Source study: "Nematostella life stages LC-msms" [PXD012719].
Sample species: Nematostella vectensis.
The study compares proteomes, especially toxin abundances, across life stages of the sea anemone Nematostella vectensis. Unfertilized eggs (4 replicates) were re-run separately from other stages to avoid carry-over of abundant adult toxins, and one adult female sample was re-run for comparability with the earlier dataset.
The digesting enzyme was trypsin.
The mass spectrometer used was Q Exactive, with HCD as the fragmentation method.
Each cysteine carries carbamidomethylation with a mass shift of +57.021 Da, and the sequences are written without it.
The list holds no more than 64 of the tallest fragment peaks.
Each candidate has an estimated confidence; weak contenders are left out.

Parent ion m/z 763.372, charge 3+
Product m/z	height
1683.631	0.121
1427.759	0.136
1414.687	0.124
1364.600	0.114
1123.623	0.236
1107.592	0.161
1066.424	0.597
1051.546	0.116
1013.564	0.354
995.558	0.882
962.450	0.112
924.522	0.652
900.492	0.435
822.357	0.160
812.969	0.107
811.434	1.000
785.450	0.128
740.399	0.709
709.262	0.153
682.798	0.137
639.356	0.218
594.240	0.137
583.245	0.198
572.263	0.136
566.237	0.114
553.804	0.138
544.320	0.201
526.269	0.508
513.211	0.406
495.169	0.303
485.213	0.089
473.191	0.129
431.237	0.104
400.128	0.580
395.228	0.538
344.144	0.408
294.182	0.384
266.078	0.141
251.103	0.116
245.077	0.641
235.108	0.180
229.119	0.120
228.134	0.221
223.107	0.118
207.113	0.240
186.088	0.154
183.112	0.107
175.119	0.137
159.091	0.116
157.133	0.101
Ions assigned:
811.434: y7
995.558: y9
740.399: y6
924.522: y8
245.077: internal-ED
1066.424: b9
395.228: y3
526.269: y4
344.144: internal-EDV
294.182: y2
495.169: b4
1123.623: y10
228.134: internal-VQ
639.356: y5
822.357: b7
709.262: b6
553.804: y10-NH3 2+
594.240: b5
473.191: internal-DIDE
229.119: internal-DI
223.107: a2
251.103: b2
1364.600: b12
Putative IDs:
1. YSEDVDIDEVQALATLMTFK, 0.99
Observed mass: 2287.094 Da